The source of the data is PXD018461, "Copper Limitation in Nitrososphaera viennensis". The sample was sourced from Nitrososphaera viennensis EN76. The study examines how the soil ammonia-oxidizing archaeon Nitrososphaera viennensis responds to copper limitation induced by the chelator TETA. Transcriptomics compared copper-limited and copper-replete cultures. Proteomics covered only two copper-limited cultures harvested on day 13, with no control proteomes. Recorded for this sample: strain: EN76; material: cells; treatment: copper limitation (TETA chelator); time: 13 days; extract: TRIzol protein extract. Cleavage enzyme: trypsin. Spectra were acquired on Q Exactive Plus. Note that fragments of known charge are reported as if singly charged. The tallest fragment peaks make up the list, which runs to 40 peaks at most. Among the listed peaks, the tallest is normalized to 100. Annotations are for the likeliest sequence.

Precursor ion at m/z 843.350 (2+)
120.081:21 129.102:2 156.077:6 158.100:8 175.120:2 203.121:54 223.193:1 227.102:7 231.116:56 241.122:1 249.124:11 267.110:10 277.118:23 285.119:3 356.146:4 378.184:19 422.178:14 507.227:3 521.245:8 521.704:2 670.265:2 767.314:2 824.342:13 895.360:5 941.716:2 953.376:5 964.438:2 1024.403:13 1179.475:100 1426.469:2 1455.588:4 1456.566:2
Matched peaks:
immonium F 120.081
y1 156.077
a2 203.121
internal-EP 227.102
b2 231.116
internal-FE-CO 249.124
y2-H2O 267.110
internal-FE 277.118
y2 285.119
internal-EPE 356.146
b3 378.184
y3 422.178
b4 507.227
y4 521.245
y6 767.314
y7 824.342
y8 953.376
y10 1179.475
y12 1455.588
Peptide: MVFEPEEGMDVHEH - secure, 99%
Molecular formula: C72H104N18O25S2; Share of listed intensity explained: 90%; Bonds covered: 10 of 13; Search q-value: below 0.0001; Protein: Putative urease accessory protein UreE (ureE, A0A060HR96); Protein positions: 154-167; Precursor neutral mass: 1684.685 Da; Order not fixed by the main ion series: M1-V2, P5-E6, M9-D10